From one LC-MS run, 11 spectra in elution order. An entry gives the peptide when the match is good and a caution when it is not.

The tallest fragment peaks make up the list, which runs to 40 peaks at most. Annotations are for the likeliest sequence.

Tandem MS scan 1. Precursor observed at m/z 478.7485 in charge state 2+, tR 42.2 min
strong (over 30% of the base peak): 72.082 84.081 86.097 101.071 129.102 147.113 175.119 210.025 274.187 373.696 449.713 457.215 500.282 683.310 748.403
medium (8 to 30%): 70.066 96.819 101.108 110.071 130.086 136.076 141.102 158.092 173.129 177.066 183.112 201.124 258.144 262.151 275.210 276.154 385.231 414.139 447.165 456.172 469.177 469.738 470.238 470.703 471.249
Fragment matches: 175.119 y1 +R; 274.187 y2 +V; 500.282 y4 +PE; 457.215 b4; 683.310 b6 +PE; 101.071 a1; 158.092 a2; 470.238 parent-NH3^2+; 70.066 immonium P; 72.082 immonium V
Likeliest peptide: (cam)-AGRDPEVR (35%); or anything else (65%)

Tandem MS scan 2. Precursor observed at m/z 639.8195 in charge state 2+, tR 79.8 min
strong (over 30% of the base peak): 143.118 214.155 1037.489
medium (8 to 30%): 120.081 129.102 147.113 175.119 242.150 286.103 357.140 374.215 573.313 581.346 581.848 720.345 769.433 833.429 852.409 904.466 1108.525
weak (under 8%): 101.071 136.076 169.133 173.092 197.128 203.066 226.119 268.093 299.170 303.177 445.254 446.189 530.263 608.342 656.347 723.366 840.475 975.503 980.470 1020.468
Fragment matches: 147.113 y1 +K; 608.342 y5; 723.366 y6 +D; 852.409 y7 +E; 980.470 y8 +Q; 1037.489 y9 +G; 1108.525 y10 +A; 242.150 b2 +(cam)-LA; 299.170 b3 +G; 129.102 y1-H2O; 1020.468 y9-NH3; 143.118 a1; 214.155 a2; 101.071 immonium Q; 120.081 immonium F
Likeliest peptide: (cam)-LAGQEDNTFVK (75%); or anything else (25%)

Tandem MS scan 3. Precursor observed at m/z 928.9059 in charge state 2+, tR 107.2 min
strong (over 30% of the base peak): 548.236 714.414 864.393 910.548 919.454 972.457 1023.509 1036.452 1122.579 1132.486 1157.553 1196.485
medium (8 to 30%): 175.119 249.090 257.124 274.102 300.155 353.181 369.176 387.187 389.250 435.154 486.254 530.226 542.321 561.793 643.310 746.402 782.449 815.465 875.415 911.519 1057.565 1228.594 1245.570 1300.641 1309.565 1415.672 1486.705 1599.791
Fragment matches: 175.119 y1 +R; 1036.452 y9; 1196.485 y10 +C(cam); 1309.565 y11 +I; 249.090 b2 +M(ox)T; 435.154 b4 +GE; 548.236 b5 +L; 530.226 b5-H2O; 643.310 b6-H2O; 300.155 int GEL
Likeliest peptide: M(ox)TGELIC(cam)PVAM(diox)ENGMR (30%); or M(ox)TGELIC(cam)PVAMENGM(diox)R (5%); or anything else (65%)
Too few site-determining ions to place the modification firmly.

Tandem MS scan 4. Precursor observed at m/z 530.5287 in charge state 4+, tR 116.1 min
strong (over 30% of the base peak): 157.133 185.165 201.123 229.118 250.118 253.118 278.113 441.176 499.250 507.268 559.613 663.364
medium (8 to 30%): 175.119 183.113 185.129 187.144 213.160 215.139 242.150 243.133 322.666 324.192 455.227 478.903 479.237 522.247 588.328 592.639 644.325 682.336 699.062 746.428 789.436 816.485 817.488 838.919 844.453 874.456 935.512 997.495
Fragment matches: 175.119 y1 +R; 507.268 y4 +GFQ; 644.325 y5 +H; 322.666 y5^2+; 997.495 y10; 499.250 y10^2+; 682.336 y13^2+ +HTQ; 455.227 y13^3+; 478.903 y14^3+ +A; 838.919 y16^2+ +LE; 559.613 y16^3+; 592.639 y17^3+ +V; 663.364 y19^3+ +VL; 229.118 b2 +EV; 324.192 b3-H2O; 201.123 a2; 479.237 y14^3+ isotope
Likeliest peptide: EVLVLEAHTQPGGAAHGFQR via the M+2 peak (99%)

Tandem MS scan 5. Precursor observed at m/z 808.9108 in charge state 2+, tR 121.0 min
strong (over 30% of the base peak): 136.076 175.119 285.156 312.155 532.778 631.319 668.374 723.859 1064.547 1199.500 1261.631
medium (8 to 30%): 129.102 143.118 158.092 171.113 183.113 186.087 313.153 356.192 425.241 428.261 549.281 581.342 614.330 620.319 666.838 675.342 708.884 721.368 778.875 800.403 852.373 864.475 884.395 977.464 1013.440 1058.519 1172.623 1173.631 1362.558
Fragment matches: 175.119 y1 +R; 614.330 y4 +YLY; 864.475 y6 +HI; 1261.631 y10; 631.319 y10^2+; 666.838 y11^2+ +A; 723.859 y12^2+ +N; 171.113 b2 +AV; 285.156 b3 +N; 356.192 b4 +A; 158.092 y1-NH3; 549.281 b6-H2O; 620.319 b7-H2O; 143.118 a2; 800.403 parent-NH3^2+; 186.087 int NA; 136.076 immonium Y
Likeliest peptide: AVNAPNADHIYLYR (90%)

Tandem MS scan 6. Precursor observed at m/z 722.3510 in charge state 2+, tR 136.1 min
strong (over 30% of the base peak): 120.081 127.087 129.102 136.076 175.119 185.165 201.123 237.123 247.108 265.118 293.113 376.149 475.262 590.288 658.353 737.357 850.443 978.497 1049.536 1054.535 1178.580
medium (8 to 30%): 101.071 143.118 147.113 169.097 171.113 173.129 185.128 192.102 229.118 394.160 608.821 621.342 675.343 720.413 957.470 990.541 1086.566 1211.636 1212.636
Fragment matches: 175.119 y1 +R; 475.262 y4 +VNS; 590.288 y5 +D; 737.357 y6 +F; 850.443 y7 +I; 978.497 y8 +Q; 1049.536 y9 +A; 1178.580 y10 +E; 265.118 b2 +YT; 394.160 b3 +E; 247.108 b2-H2O; 376.149 b3-H2O; 237.123 a2; 101.071 immonium Q; 120.081 immonium F; 136.076 immonium Y
Likeliest peptide: YTEAQIFDVNSR via the M+1 peak (99%)

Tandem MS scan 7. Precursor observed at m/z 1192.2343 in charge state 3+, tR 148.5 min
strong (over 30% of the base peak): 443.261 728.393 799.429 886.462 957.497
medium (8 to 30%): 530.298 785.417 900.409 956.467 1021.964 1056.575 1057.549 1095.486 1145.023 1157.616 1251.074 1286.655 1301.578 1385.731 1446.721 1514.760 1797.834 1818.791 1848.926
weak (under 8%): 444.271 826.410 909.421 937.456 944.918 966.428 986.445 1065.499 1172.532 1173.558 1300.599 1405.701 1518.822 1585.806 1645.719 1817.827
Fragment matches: 443.261 y4; 530.298 y5 +S; 728.393 y7 +PT; 799.429 y8 +A; 886.462 y9 +S; 957.497 y10 +A; 1056.575 y11 +V; 1157.616 y12 +T; 1286.655 y13 +E; 1385.731 y14 +V; 1514.760 y15 +E; 1585.806 y16 +A; 956.467 b9; 1172.532 b11 +TD; 1301.578 b12 +E; 1645.719 b15 +NTE; 944.918 b18^2+ +TAA; 1095.486 b21^2+ +TAE; 1145.023 b22^2+ +V; 900.409 b17-H2O^2+; 986.445 b19-H2O^2+; 1021.964 b20-H2O^2+; 1251.074 b24-H2O^2+; 1300.599 b25-H2O^2+
Likeliest peptide: AADPK(cam)DTTVTDENTETAATAEVETVASAPTSPAQK (25%); or (cam)-AADPKDTTVTDENTETAATAEVETVASAPTSPAQK (10%); or AADPKD(cam)TTVTDENTETAATAEVETVASAPTSPAQK (10%); or AAD(cam)PKDTTVTDENTETAATAEVETVASAPTSPAQK (10%); or anything else (45%)
Too few site-determining ions to place the modification firmly.

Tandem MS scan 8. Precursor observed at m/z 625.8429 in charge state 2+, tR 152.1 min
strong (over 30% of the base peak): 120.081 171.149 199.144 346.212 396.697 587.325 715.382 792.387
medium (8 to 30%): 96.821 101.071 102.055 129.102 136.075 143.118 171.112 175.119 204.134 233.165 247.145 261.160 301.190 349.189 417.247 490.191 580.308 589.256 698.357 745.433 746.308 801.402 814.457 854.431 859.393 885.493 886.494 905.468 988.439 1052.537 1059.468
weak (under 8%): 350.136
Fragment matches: none made
Likeliest peptide: unassigned

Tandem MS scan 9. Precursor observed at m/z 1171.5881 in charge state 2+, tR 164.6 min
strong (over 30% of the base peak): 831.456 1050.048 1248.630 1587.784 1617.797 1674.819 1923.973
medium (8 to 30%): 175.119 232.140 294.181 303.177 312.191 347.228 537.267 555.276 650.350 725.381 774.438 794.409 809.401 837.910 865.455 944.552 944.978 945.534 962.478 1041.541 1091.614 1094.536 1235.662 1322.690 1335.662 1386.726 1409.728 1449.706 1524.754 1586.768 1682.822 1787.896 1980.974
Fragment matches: 175.119 y1 +R; 232.140 y2 +G; 303.177 y3 +A; 794.409 y7; 865.455 y8 +A; 1248.630 y12; 1335.662 y13 +S; 1449.706 y14 +N; 1617.797 y16 +PA; 809.401 y16^2+; 1674.819 y17 +G; 837.910 y17^2+; 1787.896 y18 +L; 944.978 y19^2+ +T; 1050.048 y21^2+ +PL; 555.276 b5; 725.381 b7 +LG; 1094.536 b11; 1041.541 y21-NH3^2+; 537.267 b5-H2O; 650.350 b6-H2O; 294.181 int PLT-H2O; 312.191 int PLT
Likeliest peptide: GE(cam)PLTLGPANSPASQAYTNIAGR (45%); or (cam)-GEPLTLGPANSPASQAYTNIAGR (20%); or anything else (35%)
Too few site-determining ions to place the modification firmly.

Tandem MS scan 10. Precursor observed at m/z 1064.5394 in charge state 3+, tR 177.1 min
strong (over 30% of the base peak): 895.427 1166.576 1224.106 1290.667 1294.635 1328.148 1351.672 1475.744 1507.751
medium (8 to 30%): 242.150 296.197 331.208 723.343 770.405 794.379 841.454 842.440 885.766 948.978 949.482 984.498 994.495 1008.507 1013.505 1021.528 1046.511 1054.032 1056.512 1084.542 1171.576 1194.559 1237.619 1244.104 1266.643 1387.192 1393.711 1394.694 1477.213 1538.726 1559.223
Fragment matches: 331.208 y3 +GVR; 723.343 y6 +NYD; 794.379 y7 +A; 895.427 y8 +T; 1008.507 y9 +I; 1166.576 y11 +GT; 1237.619 y12 +A; 1294.635 y13 +G; 1393.711 y14 +V; 1507.751 y15 +N; 1054.032 y21^2+; 841.454 b7; 1013.505 b9 +GD; 1084.542 b10 +A; 1171.576 b11 +S; 948.978 b18^2+; 1266.643 b12-H2O; 949.482 b18^2+ isotope
Likeliest peptide: INHLSYIGDASLGENVNVGAGTITANYDGVR via the M+1 peak (90%)

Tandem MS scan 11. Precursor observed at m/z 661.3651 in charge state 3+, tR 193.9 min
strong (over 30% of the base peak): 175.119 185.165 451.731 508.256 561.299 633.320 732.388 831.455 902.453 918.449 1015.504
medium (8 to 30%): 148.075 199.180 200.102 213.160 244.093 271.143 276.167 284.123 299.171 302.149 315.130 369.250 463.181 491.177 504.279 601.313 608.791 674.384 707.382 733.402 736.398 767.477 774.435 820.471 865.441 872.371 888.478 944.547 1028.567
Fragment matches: 175.119 y1 +R; 504.279 y4 +SLE; 633.320 y5 +E; 732.388 y6 +V; 918.449 y8 +GE; 1015.504 y9 +P; 508.256 y9^2+; 213.160 b2 +LV; 369.250 b4 +GV; 185.165 a2; 284.123 int PGE
Likeliest peptide: LVGVVLN(deam)AVTPGEVESLER (90%)

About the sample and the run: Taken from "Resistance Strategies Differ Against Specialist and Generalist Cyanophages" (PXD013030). Recorded for this sample: organism: Synechococcus; treatment: uninfected. Peptides were generated by digestion with trypsin. Spectra were acquired by HCD fragmentation; the instrument was Q Exactive.